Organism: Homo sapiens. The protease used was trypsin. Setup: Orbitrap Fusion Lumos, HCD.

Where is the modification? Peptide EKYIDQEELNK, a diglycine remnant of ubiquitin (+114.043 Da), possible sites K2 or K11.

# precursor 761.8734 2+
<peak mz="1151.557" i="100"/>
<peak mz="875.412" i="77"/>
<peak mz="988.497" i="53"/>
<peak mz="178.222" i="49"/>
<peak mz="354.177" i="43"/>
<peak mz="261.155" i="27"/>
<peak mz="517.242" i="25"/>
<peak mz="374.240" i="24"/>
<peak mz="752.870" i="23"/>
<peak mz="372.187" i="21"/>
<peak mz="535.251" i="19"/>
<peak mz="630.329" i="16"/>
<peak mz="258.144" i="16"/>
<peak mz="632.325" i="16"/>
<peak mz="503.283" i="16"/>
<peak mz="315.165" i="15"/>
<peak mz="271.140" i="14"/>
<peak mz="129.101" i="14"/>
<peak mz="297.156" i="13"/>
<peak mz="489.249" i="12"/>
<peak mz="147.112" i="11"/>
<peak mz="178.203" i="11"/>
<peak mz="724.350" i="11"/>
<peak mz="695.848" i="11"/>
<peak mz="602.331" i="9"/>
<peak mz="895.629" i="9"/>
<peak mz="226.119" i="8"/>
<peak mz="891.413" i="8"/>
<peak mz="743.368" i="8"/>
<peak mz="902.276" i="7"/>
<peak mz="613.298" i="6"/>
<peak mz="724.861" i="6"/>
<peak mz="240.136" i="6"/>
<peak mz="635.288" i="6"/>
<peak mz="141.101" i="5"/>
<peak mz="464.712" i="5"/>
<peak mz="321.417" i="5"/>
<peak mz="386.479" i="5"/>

Looking at y7+ at 875.412, y8+ at 988.497 and y9+ at 1151.557, the match is with K2, not with K11. K2 bears the modification, and the peptide is EK(gg)YIDQEELNK.

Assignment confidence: very strong
Marked peaks: 147.112 = y1+; 261.155 = y2+; 374.240 = y3+; 503.283 = y4+; 632.325 = y5+; 875.412 = y7+; 988.497 = y8+; 1151.557 = y9+; 372.187 = b2+; 535.251 = b3+; 891.413 = b6+; 129.101 = y1-H2O+; 354.177 = b2-H2O+; 517.242 = b3-H2O+; 630.329 = b4-H2O+; 752.870 = precursor-H2O++